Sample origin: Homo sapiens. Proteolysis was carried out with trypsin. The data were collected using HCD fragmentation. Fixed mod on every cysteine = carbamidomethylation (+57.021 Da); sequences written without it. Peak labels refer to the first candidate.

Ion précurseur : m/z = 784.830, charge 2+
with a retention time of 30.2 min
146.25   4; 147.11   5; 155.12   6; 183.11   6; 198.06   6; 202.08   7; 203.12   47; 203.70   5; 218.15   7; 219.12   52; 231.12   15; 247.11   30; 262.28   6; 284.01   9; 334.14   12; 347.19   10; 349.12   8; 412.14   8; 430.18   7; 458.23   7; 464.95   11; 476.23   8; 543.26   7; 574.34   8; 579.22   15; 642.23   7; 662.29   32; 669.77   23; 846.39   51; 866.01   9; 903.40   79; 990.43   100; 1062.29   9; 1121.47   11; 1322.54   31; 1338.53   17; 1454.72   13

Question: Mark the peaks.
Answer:
mz,ion
147.11,y1
218.15,y2
347.19,y3
476.23,y4
662.29,y6
846.39,y8
903.40,y9
990.43,y10
1121.47,y11
1322.54,y13
247.11,b2
334.14,b3
579.22,b5
458.23,y4-H2O
183.11,b2-CH4SO
430.18,b4-H2O
219.12,a2
202.08,internal SN

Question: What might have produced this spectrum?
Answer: M[Oxidation]VSNMSGPSGEEEAK
Reliability: near certain
Next best: -

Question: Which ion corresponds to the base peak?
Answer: The identity of the m/z 990.43 peak is y10: the last 10 residues (SGPSGEEEAK), charge 1+.